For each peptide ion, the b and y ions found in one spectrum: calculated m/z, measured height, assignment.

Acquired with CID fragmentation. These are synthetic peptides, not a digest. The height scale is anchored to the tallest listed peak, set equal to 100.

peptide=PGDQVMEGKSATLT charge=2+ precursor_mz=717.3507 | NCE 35
233.150[3%] y2
270.108[38%] b3
334.197[2%] y3
339.195[1%] y7^2
398.167[34%] b4
469.237[19%] y9^2
471.721[3%] b9^2
492.266[3%] y5
497.235[74%] b5
515.237[3%] b10^2
518.771[2%] y10^2
550.756[3%] b11^2
582.800[7%] y11^2
601.280[14%] b12^2
620.361[9%] y6
628.276[65%] b6
640.314[28%] y12^2
657.822[43%] b13^2
677.383[69%] y7
757.319[100%] b7
806.425[33%] y8
814.340[14%] b8
937.466[82%] y9
942.435[36%] b9
1029.467[8%] b10
1036.534[20%] y10
1100.504[26%] b11
1164.593[10%] y11
1201.552[18%] b12
1279.620[3%] y12
1314.636[3%] b13
1336.641[3%] y13

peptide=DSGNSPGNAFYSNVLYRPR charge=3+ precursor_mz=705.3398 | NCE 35
374.131[4%] b4
461.163[9%] b5
584.317[2%] y9^2
657.851[3%] y10^2
693.370[22%] y11^2
750.391[2%] y12^2
778.902[3%] y13^2
827.428[100%] y14^2
870.944[40%] y15^2
927.966[12%] y16^2
956.477[18%] y17^2

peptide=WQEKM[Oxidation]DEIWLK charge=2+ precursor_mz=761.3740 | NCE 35
260.197[19%] y2
315.145[25%] b2
444.188[25%] b3
446.276[56%] y3
538.740[6%] b8^2
559.360[50%] y4
572.283[6%] b4
604.305[12%] y9^2
631.779[25%] b9^2
668.334[12%] y10^2
688.403[94%] y5
719.318[6%] b5
803.430[25%] y6
834.345[50%] b6
950.465[50%] y7
963.388[31%] b7
1076.472[69%] b8
1078.560[56%] y8
1207.603[100%] y9
1262.551[44%] b9
1375.635[44%] b10